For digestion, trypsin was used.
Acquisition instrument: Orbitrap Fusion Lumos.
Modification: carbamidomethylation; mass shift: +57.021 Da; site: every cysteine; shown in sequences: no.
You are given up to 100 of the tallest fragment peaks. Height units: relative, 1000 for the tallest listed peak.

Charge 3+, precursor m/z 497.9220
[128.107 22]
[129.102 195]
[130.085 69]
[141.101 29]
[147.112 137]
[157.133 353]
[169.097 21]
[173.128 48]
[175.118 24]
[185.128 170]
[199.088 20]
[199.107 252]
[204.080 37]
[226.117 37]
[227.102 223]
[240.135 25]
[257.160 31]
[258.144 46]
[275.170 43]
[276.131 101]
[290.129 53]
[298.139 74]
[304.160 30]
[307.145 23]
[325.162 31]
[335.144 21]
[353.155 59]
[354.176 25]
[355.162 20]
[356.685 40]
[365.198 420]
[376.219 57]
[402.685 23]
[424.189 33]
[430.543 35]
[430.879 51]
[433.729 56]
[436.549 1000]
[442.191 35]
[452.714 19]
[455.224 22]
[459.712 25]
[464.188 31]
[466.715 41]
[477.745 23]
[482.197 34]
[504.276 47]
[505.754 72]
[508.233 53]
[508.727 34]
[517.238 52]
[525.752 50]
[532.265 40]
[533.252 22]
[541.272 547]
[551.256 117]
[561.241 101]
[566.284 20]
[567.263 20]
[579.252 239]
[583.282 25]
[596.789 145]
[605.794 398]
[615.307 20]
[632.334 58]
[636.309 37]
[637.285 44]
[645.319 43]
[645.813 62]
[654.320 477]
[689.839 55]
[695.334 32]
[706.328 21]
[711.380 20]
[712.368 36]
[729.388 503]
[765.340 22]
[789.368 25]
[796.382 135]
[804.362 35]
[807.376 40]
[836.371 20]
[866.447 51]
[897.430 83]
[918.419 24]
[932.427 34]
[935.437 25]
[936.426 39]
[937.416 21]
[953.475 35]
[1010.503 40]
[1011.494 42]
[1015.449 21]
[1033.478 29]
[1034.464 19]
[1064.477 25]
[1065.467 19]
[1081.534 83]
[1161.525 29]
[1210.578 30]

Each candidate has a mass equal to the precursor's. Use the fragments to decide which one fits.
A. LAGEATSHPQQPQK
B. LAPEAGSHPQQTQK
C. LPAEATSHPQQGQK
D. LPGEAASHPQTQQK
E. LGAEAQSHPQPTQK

Option B. For the b and y ions, the match counts are 5 for A, 19 for B, 10 for C, 10 for D and 4 for E.

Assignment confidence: 0.99
Peak annotations: 129.10 = y1-H2O, 130.09 = y1-NH3, 141.10 = internal-AP-CO, 147.11 = y1, 157.13 = a2, 169.10 = internal-AP, 185.13 = b2, 199.11 = internal-PE-CO, 226.12 = internal-PQ, 227.10 = internal-PE, 257.16 = y2-H2O, 258.14 = y2-NH3, 275.17 = y2, 298.14 = internal-APE, 353.16 = internal-AGSH, 354.18 = internal-PQQ, 355.16 = internal-PEAG, 356.69 = y6-NH3^2, 365.20 = y6^2, 376.22 = y3, 433.73 = y7^2, 436.55 = y12^3, 442.19 = internal-PEAGS, 455.22 = internal-PQQT, 504.28 = y4, 505.75 = y9^2, 532.27 = y10-H2O^2, 541.27 = y10^2, 579.25 = internal-PEAGSH, 583.28 = internal-PQQTQ, 596.79 = y11-H2O^2, 605.79 = y11^2, 615.31 = y5-NH3, 632.33 = y5, 645.32 = y12-H2O^2, 654.32 = y12^2, 689.84 = y13^2, 711.38 = y6-H2O, 712.37 = y6-NH3, 729.39 = y6, 866.45 = y7, 953.48 = y8, 1010.50 = y9, 1081.53 = y10, 1210.58 = y11